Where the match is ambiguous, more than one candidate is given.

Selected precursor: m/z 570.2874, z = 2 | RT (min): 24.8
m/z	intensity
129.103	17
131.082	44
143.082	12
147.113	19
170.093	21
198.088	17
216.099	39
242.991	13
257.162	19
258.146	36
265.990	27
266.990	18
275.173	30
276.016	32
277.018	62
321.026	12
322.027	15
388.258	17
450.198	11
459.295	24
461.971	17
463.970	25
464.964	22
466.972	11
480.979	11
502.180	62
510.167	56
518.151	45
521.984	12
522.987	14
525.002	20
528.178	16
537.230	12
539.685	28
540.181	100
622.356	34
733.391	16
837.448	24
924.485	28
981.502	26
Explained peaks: {"147.113": "y1", "275.173": "y2", "388.258": "y3", "459.295": "y4", "622.356": "y5", "837.448": "y7", "924.485": "y8", "981.502": "y9", "216.099": "b2", "129.103": "y1-H2O", "257.162": "y2-H2O", "258.146": "y2-NH3", "733.391": "y6-NH3", "198.088": "b2-H2O", "131.082": "a1", "450.198": "internal SQYA"}
ID: [Carbamidomethyl]-TGSSQYAIQK
ID confidence: fairly confident, 85%
Mods: carbamidomethylation on the N-terminus
Molecular formula: C48H78N14O18
Calculated monoisotopic mass: 1138.5619 Da
Measured neutral mass: 1138.560 Da
Order not fixed by the main ion series: S4-Q5

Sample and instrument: The material is from Arabidopsis thaliana. Conditions of this sample: genotype: PRR9:PRR9-GFP transgenic; material: seedlings; treatment: blue light 40 µmol m-2 s-1; time: 5 h blue light from ZT0 (ZT5); medium: MS medium with 3% sucrose; extract: GFP-Trap immunoprecipitation of PRR9-GFP, on-bead trypsin digest. The sample was digested using trypsin. Note that the data were acquired on Orbitrap Fusion Lumos with HCD fragmentation.